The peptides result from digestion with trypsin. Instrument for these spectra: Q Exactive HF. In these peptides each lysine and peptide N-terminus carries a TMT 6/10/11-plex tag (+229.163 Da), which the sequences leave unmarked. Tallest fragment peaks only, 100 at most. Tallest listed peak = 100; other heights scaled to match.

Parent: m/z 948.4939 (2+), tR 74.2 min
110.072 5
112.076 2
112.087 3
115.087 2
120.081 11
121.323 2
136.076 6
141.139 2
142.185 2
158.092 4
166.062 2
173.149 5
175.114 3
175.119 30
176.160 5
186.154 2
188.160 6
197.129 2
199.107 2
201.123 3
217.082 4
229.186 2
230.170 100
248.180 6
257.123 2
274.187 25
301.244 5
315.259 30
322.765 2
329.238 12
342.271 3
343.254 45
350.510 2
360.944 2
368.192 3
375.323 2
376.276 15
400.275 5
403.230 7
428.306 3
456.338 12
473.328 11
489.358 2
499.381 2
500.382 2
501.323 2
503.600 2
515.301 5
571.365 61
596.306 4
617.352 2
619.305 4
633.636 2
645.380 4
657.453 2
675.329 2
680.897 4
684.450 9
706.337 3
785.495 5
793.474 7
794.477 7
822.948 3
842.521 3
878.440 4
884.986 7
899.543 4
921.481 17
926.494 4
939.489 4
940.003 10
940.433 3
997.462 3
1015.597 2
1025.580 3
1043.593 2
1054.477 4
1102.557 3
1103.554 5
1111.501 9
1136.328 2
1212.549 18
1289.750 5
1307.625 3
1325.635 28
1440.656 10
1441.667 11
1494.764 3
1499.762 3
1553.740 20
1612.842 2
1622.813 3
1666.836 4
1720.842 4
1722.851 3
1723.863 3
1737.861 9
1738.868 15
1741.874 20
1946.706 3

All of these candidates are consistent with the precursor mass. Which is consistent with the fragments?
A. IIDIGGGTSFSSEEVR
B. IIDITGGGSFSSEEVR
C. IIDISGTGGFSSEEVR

It is B, IIDITGGGSFSSEEVR. Number of matched b and y ions: 16 for A, 22 for B and 15 for C.

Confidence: near certain
Peak identities: R-NH3 immonium 112.087, F immonium 120.081, y1-NH3+ 158.092, y1+ 175.119, internal-SE 217.082, intact tag 230.170, y2+ 274.187, a1+ 315.259, b1+ 343.254, y3+ 403.230, b2+ 456.338, b3+ 571.365, y5+ 619.305, b4+ 684.450, y6+ 706.337, b5+ 785.495, b6+ 842.521, b7+ 899.543, prec-H2O++ 939.489, y8+ 940.433, y9+ 997.462, a9+ 1015.597, b9-H2O+ 1025.580, b9+ 1043.593, y10+ 1054.477, y11+ 1111.501, y12+ 1212.549, y13-H2O+ 1307.625, y13+ 1325.635, y14+ 1440.656, y14+ isotope 1441.667, y15+ 1553.740, b14+ 1622.813